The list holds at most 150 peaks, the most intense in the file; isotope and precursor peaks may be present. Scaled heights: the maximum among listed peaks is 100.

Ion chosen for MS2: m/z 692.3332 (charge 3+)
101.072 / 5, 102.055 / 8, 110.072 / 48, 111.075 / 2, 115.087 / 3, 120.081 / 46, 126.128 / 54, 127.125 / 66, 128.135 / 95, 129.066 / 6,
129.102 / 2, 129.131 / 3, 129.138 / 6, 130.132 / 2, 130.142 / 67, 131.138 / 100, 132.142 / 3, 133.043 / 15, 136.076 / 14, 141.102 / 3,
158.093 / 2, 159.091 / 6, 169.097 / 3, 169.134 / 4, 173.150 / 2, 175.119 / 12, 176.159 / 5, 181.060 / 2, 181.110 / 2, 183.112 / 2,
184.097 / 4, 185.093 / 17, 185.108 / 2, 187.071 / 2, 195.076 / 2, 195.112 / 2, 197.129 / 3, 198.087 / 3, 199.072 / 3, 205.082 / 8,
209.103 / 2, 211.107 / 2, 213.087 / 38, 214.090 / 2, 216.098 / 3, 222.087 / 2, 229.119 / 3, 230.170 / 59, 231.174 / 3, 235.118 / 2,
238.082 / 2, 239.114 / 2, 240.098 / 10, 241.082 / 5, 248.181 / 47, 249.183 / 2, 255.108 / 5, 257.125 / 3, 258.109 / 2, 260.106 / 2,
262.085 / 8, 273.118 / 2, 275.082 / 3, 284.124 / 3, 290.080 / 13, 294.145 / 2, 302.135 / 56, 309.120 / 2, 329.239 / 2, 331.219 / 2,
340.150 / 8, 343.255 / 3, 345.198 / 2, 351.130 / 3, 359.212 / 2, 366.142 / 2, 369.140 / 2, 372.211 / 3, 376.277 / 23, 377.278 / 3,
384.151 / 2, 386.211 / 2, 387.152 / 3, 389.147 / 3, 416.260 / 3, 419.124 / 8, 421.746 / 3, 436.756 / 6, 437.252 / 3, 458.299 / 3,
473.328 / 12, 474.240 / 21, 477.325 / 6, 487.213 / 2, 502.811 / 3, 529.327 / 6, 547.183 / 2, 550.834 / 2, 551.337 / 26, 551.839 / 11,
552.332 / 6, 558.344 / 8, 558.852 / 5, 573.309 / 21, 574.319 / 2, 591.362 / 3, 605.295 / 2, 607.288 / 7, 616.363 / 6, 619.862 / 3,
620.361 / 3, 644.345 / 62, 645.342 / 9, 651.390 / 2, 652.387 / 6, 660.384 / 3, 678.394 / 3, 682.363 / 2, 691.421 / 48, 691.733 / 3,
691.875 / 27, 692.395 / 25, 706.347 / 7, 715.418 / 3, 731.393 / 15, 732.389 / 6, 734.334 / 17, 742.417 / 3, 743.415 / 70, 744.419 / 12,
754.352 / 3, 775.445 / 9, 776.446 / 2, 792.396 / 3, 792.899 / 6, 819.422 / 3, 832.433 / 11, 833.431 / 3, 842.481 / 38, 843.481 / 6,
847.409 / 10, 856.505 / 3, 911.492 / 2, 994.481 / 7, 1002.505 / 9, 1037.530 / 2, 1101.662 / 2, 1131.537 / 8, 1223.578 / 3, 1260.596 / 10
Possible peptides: {"(tmt)-EDVAVVC(cam)EEQQSGLPDA": 0.99}
PTMs: a TMT 6/10/11-plex tag on the N-terminus and carbamidomethylation on C7
Chemical formula: C83[13C]4H140N21[15N]O34S
Theoretical neutral mass: 2073.9728 Da
Bonds covered: 10 of 16
Species: Felis catus
Neutral mass: 2073.978 Da
Marked peaks: 131.138 = reporter, 128.135 = reporter, 743.415 = b5, 130.142 = reporter, 127.125 = reporter, 644.345 = b4, 230.170 = intact tag, 302.135 = y3, 126.128 = reporter, 842.481 = b6, 474.240 = b2, 573.309 = b3, 133.043 = immonium C(cam), 744.419 = b5 M+1, 1260.596 = b9, 1002.505 = b7, 419.124 = internal C(cam)EE, 205.082 = y2, 102.055 = immonium E, 843.481 = b6 M+1, 129.138 = reporter, 101.072 = immonium Q, 255.108 = internal QSG-H2O, 715.418 = a5, 231.174 = intact tag M+1, 284.124 = y3-H2O, 132.142 = reporter M+1, 129.131 = reporter, 389.147 = internal VC(cam)E, 387.152 = internal EEQ, 547.183 = internal C(cam)EEQ, 359.212 = b1, 369.140 = internal EEQ-H2O, 130.132 = reporter, 187.071 = y2-H2O, 331.219 = a1, 273.118 = internal QSG

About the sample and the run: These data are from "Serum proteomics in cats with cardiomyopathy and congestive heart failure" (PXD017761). Origin (species): Felis catus. The study looks for serum protein biomarkers of feline primary cardiomyopathy with congestive heart failure. Serum from cats with cardiomyopathy and congestive heart failure, cats with asymptomatic cardiomyopathy and healthy cats was compared by TMT-based quantitative proteomics. Each run is a TMT sixplex pool of five samples plus a pooled internal standard. The sample: material: serum. Digestion was done with trypsin. MS instrument: Q Exactive.